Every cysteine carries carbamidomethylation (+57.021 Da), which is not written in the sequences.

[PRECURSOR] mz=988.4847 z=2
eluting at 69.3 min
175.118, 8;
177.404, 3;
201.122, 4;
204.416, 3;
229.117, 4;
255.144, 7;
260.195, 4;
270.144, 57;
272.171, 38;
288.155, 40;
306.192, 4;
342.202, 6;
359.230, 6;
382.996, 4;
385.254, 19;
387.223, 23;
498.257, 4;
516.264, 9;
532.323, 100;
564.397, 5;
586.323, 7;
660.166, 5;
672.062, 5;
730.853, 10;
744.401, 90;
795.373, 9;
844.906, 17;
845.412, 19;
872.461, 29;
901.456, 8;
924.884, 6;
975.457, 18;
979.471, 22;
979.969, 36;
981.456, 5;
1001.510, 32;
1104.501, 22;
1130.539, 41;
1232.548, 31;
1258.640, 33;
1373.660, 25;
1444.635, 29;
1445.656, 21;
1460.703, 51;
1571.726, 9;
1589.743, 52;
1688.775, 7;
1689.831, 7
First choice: SSLVESDKEEQPDFLPR, probability 99%
Modified residues: none; Molecular formula: C85H134N22O32; Precursor mass error: +0.7 ppm; Bonds covered: 14 of 16
Assignments: 175.118 y(1), 272.171 y(2), 385.254 y(3), 532.323 y(4), 744.401 y(6), 872.461 y(7), 1001.510 y(8), 1130.539 y(9), 1258.640 y(10), 1373.660 y(11), 1460.703 y(12), 730.853 y(12)²⁺, 1589.743 y(13), 795.373 y(13)²⁺, 844.906 y(14)²⁺, 901.456 y(15)²⁺, 288.155 b(3), 387.223 b(4), 516.264 b(5), 975.457 b(9), 1104.501 b(10), 1232.548 b(11), 1444.635 b(13), 255.144 y(2)-NH3, 1571.726 y(13)-H2O, 270.144 b(3)-H2O, 498.257 b(5)-H2O, 359.230 a(4), 979.471 precursor-H2O²⁺, 979.969 precursor-NH3²⁺, 201.122 int SL, 229.117 int VE, 342.202 int LVE, 845.412 y(14)²⁺ iso1

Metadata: Taxonomy: Homo sapiens. Sample details: strain: K562; treatment: none (nuclear proteome); extract: nuclear extract, FASP digest; method: label-free, SAX fractionation; fraction: SAX pH 4. The proteins underwent trypsin digestion. These are HCD spectra.